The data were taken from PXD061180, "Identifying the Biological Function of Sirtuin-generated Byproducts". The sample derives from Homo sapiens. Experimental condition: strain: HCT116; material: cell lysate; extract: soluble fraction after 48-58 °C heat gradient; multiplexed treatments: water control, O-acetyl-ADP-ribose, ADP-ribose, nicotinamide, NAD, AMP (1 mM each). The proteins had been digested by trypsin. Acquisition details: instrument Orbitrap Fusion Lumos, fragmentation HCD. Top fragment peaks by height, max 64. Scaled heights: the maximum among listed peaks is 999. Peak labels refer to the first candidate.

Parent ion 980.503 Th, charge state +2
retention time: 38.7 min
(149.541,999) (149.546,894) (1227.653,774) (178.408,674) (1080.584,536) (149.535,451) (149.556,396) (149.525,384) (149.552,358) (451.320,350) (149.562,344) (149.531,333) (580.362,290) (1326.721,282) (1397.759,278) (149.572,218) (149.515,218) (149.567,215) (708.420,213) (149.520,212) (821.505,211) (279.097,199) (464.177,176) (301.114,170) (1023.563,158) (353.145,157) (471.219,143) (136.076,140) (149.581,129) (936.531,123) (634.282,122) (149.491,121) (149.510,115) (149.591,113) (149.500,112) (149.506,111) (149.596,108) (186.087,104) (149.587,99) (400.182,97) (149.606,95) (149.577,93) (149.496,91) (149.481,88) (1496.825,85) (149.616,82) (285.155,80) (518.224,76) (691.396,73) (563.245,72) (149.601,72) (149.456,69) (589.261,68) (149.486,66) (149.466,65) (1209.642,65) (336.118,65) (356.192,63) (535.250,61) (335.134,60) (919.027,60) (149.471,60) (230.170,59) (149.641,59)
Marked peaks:
* 451.320 = y1 +K[+304.2071]
* 580.362 = y2 +E
* 708.420 = y3 +Q
* 821.505 = y4 +L
* 936.531 = y5 +D
* 1023.563 = y6 +S
* 1080.584 = y7 +G
* 1227.653 = y8 +F
* 1326.721 = y9 +V
* 1397.759 = y10 +A
* 1496.825 = y11 +V
* 279.097 = b2 +YD
* 336.118 = b3 +G
* 464.177 = b4 +Q
* 563.245 = b5 +V
* 634.282 = b6 +A
* 691.396 = y3-17
* 1209.642 = y8-18
* 535.250 = a5
* 285.155 = internal GQV
* 301.114 = internal DGQ
* 356.192 = internal GQVA
* 400.182 = internal DGQV
* 136.076 = Imm-Y
Peptide call: YDGQVAVFGSDLQEK[+304.2071] [very high]
Modified residues: a TMTpro tag on K15 | Elemental formula: C81[13C]7H135N19[15N]2O29 | Calculated mass: 1958.9910 Da | Intensity explained: 36% | Bonds covered: 13 of 14 | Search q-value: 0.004 | Organism: Homo sapiens | Residues the ladder does not order: Y1-D2